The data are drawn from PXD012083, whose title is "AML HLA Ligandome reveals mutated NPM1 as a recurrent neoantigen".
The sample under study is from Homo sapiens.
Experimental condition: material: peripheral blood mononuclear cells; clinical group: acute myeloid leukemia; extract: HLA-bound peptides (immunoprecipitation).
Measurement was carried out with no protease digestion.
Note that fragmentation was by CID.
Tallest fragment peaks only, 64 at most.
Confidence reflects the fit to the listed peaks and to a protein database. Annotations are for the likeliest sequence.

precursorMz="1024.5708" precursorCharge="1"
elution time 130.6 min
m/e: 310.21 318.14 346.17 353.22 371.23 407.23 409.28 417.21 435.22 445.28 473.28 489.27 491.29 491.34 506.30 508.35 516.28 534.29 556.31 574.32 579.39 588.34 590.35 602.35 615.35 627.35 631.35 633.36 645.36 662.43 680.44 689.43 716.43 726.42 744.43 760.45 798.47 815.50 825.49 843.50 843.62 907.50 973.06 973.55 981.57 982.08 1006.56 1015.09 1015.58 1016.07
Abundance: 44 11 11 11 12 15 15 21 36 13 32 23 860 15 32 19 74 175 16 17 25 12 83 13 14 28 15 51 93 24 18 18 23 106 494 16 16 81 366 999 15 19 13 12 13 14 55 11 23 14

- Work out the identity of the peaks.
  491.29 -> y4; 590.35 -> y5 +V; 760.45 -> y7 +AV; 435.22 -> b4; 534.29 -> b5 +V; 631.35 -> b6 +P; 744.43 -> b7 +L; 843.50 -> b8 +V; 473.28 -> y4-H2O; 417.21 -> b4-H2O; 516.28 -> b5-H2O; 726.42 -> b7-H2O; 825.49 -> b8-H2O; 407.23 -> a4; 506.30 -> a5; 716.43 -> a7; 815.50 -> a8; 1006.56 -> precursor-H2O; 310.21 -> int. VPL; 371.23 -> int. TAVV; 409.28 -> int. VVPL

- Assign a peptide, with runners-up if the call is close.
  YTAVVPLVY (0.99)

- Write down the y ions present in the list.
  y4, y5 and y7.

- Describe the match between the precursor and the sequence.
  The expected m/z is 1024.5714, making the error -0.5 ppm.

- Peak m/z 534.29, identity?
  The peak at m/z 534.29 belongs to b5, i.e. the first 5 residues (YTAVV), charge 1+.